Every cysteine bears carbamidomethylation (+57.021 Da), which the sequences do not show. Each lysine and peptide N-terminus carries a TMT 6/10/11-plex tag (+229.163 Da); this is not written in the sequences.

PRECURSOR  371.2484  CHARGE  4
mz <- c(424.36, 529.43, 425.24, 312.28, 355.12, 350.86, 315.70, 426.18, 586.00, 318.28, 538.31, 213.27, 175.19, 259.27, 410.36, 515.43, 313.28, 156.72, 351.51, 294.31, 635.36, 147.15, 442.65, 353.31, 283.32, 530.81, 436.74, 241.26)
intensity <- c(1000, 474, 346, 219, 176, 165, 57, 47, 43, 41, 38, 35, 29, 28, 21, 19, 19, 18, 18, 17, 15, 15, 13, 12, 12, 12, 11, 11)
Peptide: IKFPLIHR, 0.99
Mods: only the fixed ones; Elemental formula: C66[13C]8H122N16[15N]2O13; Theoretical neutral mass: 1480.9648 Da; Error: -0.2 ppm; Bonds covered: 6 of 7; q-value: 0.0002; From protein: 60S ribosomal protein L18a (PAPYR_6973, A0ABQ8UL49); Position in protein: 145-152; Stretches of unproven order: I1-K2
Fragment matches: y1 (175.19), y3(2+) (213.27), y2 (312.28), y5(2+) (318.28), b2(2+) (350.86), b3(2+) (424.36), y3 (425.24), y3+i (426.18), b5(2+) (529.43), y4 (538.31), b6(2+) (586.00), y5 (635.36)

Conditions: Species: Paratrimastix pyriformis. Conditions of this sample: material: cells; tmt channels: differential centrifugation subcellular fractions (LOPIT). The peptides result from digestion with trypsin. Fragmentation: CID; instrument: Orbitrap Fusion. Fragment m/z values are accurate only to about 0.5.